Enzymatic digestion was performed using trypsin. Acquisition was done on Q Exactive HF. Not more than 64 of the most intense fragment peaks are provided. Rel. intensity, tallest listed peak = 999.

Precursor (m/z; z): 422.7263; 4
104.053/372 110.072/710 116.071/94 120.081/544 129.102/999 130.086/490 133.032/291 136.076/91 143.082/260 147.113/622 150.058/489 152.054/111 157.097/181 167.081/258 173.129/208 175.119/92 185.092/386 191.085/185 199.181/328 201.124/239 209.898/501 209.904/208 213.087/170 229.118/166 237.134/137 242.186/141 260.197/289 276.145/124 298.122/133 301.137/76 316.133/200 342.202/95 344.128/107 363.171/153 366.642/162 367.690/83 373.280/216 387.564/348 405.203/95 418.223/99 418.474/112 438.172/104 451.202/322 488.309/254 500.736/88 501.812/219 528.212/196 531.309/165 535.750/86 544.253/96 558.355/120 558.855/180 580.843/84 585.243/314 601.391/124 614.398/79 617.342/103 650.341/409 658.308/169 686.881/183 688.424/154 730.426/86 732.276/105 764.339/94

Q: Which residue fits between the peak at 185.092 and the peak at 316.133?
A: The spacing comes out at 131.041. That corresponds to methionine (M), residue mass 131.040.

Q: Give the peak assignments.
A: 147.113 [y1 +K], 260.197 [y2 +L], 373.280 [y3 +L], 488.309 [y4 +D], 601.391 [y5 +L], 688.424 [y6 +S], 531.309 [y9 2+ +HHV], 580.843 [y10 2+ +V], 387.564 [y10 3+], 686.881 [y12 2+ +PD], 185.092 [b2 +PS], 316.133 [b3 +M], 528.212 [b5 +PD], 764.339 [b7 +VH], 451.202 [b8 2+ +H], 301.137 [b8 3+], 500.736 [b9 2+ +V], 544.253 [b10 2+ +S], 363.171 [b10 3+], 658.308 [b12 2+ +LD], 129.102 [y1-H2O], 130.086 [y1-NH3], 242.186 [y2-H2O], 167.081 [b2-H2O], 298.122 [b3-H2O], 157.097 [a2], 418.223 [precursor-H2O 4+], 418.474 [precursor-NH3 4+], 173.129 [int(SL-CO)], 201.124 [int(SL)], 213.087 [int(PD)], 229.118 [int(LD)], 237.134 [int(VH)], 342.202 [int(LDL)], 344.128 [int(MPD)], 104.053 [imm M], 110.072 [imm H]

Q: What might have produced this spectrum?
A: PSMPDVHHVSLDLLK
Probability correct: 0.99

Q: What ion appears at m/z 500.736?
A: Ion b9 2+ is the peak at m/z 500.736: the first 9 residues (PSMPDVHHV), charge 2+.

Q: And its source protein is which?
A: Delta-aminolevulinic acid dehydratase (hemB, P30950), residues 48 to 62.

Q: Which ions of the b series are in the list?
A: b2, b3, b5, b7, b8, b9, b10 and b12.